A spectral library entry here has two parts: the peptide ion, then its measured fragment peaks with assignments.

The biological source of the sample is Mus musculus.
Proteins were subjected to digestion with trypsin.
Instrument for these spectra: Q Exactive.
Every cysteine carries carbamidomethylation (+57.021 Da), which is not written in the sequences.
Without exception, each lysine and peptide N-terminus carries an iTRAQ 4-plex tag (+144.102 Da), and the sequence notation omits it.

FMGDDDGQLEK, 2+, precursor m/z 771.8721
101.087 3
110.071 5
136.075 4
143.102 4
145.108 52 cleaved tag
145.113 15
158.092 4 int(GQ-CO)
175.119 14
186.087 7 int(GQ)
228.182 10
230.199 3
231.061 4 int(DD)
246.194 4
251.121 3
262.151 4
264.182 22 a1
288.082 5 int(GDD)
291.215 100 y1
292.177 42 b1
301.114 4 int(DGQ)
305.109 3
305.138 3
362.251 5
402.247 24 y2-H2O
403.108 4 int(GDDD)
419.122 4 int(MGDD)
420.167 16
420.257 51 y2
423.219 8 b2
431.274 11
477.157 3
480.240 10 b3
519.242 6
533.342 42 y3
534.150 5
570.179 4
576.274 3
591.303 3
595.267 31 b4
644.375 7 y4-NH3
661.401 5 y4
683.386 3
701.394 3 y5-NH3
707.350 5
710.294 22 b5
717.420 4
718.422 53 y5
736.304 8
755.270 4
825.322 28 b6
833.450 21 y6
882.340 9 b7
899.368 13
918.411 7
948.475 20 y7
982.407 9 a8
1010.401 19 b8
1063.502 5 y8
1120.527 16 y9
1123.482 3 b9
1251.564 21 y10
1380.617 4
1381.611 6
1398.633 24
Est. probability: 0.99